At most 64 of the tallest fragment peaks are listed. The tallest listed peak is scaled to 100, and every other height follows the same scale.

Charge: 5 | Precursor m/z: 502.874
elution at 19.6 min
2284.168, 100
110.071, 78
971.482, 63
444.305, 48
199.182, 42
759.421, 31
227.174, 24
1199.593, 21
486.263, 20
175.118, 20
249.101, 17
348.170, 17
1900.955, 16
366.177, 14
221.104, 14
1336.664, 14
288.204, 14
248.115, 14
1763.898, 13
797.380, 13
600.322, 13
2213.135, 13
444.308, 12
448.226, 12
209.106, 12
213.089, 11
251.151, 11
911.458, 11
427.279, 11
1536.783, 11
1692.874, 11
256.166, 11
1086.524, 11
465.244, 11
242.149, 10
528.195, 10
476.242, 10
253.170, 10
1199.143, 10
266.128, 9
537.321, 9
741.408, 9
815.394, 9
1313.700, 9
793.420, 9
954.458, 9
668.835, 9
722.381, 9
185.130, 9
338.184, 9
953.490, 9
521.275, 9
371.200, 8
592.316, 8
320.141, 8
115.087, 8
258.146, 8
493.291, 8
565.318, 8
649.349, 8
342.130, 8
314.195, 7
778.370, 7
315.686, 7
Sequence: LLAALQHAGVTVHLDPDEADLRR (confidence 0.99)
Modified residues: none
Bonds covered: 15 of 22
Stretches of unproven order: A4-Q6, G9-V10, T11-V12, P16-D17, A19-D20, L21-R22
Marked peaks:
y(1) 175.118
y(3) 444.305
y(5)++ 315.686
y(6) 759.421
y(8) 971.482
y(9) 1086.524
y(10) 1199.593
y(11) 1336.664
y(11)++ 668.835
y(13) 1536.783
y(15) 1692.874
y(16) 1763.898
y(17) 1900.955
y(20) 2213.135
y(21) 2284.168
y(22)++ 1199.143
b(2) 227.174
y(2)-NH3 314.195
y(3)-NH3 427.279
y(6)-H2O 741.408
y(6)-H2O++ 371.200
y(8)-H2O 953.490
y(8)-NH3 954.458
a(2) 199.182
int LA 185.130
int LQ 242.149
int HL 251.151
int LAA 256.166
int GVT 258.146
int TVH 338.184
int PDE 342.130
int HLD 366.177
int VHLD 465.244
int PDEAD 528.195
imm. H 110.071

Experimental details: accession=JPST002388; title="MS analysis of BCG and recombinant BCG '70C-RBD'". Sample details: organism: Mycobacterium bovis BCG; medium: Sauton medium; extract: SDS-PAGE gel band, in-gel trypsin digest. Proteolytic enzyme: trypsin. The mass spectrometer was TripleTOF 5600.